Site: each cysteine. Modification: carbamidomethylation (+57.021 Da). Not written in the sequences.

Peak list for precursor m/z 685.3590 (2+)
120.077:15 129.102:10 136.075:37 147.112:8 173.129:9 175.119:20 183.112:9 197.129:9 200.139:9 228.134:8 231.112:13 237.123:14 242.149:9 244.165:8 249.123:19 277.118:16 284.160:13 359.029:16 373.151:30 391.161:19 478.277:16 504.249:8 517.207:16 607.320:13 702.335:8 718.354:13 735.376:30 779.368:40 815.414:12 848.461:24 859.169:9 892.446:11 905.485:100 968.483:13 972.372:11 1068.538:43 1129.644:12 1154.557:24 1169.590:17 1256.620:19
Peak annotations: 175.119 y1 +R | 478.277 y4 +FGV | 607.320 y5 +E | 735.376 y6 +Q | 848.461 y7 +L | 905.485 y8 +G | 1068.538 y9 +Y | 1169.590 y10 +T | 1256.620 y11 +S | 892.446 b8 | 718.354 y6-NH3 | 183.112 b2-H2O | 284.160 b3-H2O | 504.249 b5-H2O | 173.129 a2 | 242.149 LQ internal | 249.123 EF-CO internal | 277.118 EF internal | 136.075 imm(Y)
Top candidate: LSTYGLQEFGVR (confidence 99%)
Molecular formula: C62H96N16O19
Monoisotopic mass: 1368.7038 Da
Error: -0.2 ppm
Intensity explained: 58%
Backbone bonds with an ion: 9 of 11
Protein match: Lipocalin/cytosolic fatty-acid binding domain-containing protein (g.41144, A0A1B6G7P8)
Precursor neutral mass: 1368.703 Da

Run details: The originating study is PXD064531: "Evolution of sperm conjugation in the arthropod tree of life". Recorded for this sample: organism: Cuerna striata; material: spermatostyles (pooled from several males); extract: SDS-PAGE gel slice, in-gel tryptic digest; fraction: gel slice 2. Protein digestion was performed with trypsin. Analysis was carried out on Orbitrap Fusion Lumos.